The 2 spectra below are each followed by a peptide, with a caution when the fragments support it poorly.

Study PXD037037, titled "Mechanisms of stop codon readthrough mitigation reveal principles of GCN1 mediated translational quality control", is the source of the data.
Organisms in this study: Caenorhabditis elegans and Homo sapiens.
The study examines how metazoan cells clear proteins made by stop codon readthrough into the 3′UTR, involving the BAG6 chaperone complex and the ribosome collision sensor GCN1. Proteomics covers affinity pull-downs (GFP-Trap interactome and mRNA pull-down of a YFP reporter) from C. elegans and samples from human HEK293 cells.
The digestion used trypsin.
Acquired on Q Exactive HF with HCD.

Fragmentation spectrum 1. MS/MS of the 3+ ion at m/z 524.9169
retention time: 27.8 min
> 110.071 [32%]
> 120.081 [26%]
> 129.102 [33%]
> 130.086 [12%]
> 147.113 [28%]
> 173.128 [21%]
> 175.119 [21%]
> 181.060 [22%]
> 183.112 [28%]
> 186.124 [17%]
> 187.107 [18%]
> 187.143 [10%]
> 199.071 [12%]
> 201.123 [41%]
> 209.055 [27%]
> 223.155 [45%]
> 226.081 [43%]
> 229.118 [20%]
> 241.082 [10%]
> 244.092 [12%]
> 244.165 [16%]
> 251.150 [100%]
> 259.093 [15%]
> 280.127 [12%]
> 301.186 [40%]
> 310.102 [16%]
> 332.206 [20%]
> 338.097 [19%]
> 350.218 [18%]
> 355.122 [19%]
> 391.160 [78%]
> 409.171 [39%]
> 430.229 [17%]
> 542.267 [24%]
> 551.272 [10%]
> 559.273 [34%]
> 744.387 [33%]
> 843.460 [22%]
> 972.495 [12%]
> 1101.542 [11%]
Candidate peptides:
  ENEVEEVK[Carbamidomethyl]EEGPK, probability 0.90
Molecular formula: C65H105N17O28; Bonds covered: 10 of 12; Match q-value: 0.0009
Peak assignments: y1 147.113, y2 244.165, y3 301.186, y4 430.229, y5 559.273, y6 744.387, y7 843.460, y8 972.495, y9 1101.542, y9^2 551.272, b2 244.092, y1-H2O 129.102, y1-NH3 130.086, y9-H2O^2 542.267, b2-H2O 226.081, b3-H2O 355.122

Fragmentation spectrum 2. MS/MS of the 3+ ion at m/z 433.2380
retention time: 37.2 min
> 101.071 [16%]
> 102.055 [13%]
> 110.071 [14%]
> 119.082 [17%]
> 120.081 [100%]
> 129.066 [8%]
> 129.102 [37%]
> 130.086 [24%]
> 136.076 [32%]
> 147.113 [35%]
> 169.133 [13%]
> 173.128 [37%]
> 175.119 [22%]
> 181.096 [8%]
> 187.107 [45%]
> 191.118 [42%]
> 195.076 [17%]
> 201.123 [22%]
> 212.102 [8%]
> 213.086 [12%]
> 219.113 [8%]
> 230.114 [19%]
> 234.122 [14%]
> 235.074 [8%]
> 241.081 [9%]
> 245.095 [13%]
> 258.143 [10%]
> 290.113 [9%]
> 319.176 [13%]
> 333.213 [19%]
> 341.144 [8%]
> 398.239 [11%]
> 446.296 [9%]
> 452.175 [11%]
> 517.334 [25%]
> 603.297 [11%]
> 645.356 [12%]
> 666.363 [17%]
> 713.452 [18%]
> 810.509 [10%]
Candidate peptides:
  EETQPPVALK[Carboxymethyl]K, probability 0.75
Peak assignments: y1 147.113, y2 333.213, y3 446.296, y4 517.334, y6 713.452, y7 810.509, y1-H2O 129.102, y1-NH3 130.086, b2-H2O 241.081, a1 102.055, imm Q 101.071